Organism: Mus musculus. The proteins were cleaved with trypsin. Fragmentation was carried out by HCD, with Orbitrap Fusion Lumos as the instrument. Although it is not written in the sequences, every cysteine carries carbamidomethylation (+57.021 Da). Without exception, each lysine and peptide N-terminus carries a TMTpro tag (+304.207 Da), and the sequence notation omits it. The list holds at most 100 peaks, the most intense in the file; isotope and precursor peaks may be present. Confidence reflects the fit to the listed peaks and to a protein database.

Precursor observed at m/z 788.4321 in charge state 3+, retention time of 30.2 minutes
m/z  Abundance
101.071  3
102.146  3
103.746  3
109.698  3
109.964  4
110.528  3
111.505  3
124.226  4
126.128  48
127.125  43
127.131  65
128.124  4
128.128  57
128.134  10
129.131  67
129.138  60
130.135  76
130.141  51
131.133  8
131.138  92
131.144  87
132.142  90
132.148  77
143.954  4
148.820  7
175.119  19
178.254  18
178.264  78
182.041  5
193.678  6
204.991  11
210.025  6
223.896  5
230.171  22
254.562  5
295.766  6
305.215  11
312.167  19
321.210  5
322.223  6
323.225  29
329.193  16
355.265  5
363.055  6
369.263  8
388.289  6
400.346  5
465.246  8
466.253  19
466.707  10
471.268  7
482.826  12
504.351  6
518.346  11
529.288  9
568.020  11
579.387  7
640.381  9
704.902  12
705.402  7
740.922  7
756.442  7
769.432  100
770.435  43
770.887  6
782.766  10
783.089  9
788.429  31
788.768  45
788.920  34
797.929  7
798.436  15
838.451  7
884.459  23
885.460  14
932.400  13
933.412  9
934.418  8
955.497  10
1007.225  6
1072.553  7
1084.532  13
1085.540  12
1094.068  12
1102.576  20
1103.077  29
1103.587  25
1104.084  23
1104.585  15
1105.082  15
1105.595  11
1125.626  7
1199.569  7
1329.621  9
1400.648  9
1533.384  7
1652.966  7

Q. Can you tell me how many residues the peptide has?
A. It has 17 residues.

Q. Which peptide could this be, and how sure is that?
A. KVQAEDEAN[Deamidated]GLQAAPGR (very strong, 99%)

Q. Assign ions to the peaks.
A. y8 at 769.432 | reporter at 131.138 | reporter at 132.142 | reporter at 131.144 | reporter at 132.148 | reporter at 130.135 | reporter at 129.131 | reporter at 127.131 | reporter at 129.138 | reporter at 128.128 | reporter at 130.141 | reporter at 126.128 | prec^3 M+1 at 788.768 | y8 M+1 at 770.435 | reporter at 127.125 | prec^3 at 788.429 | y9 at 884.459 | y3-17 at 312.167 | y1 at 175.119 | y3 at 329.193 | y9 M+1 at 885.460 | y11 at 1084.532 | b3^2 at 482.826 | b7^2 at 704.902 | y11 M+1 at 1085.540 | b4^2 at 518.346 | whole tag at 305.215 | y10 at 955.497 | reporter at 128.134 | b6^2 at 640.381 | b1^2 at 369.263 | reporter at 131.133 | b9^2 at 797.929 | y5 at 471.268 | b7^2 M+1 at 705.402 | y12 at 1199.569 | reporter at 128.124 | imm(Q) at 101.071

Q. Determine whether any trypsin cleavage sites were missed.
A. Missed after K1; count 1.

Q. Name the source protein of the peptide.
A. CAP-Gly domain-containing linker protein 1 (Clip1, Q922J3), residues 127 to 143.

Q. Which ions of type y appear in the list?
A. y1, y3, y5, y8, y9, y10, y11 and y12.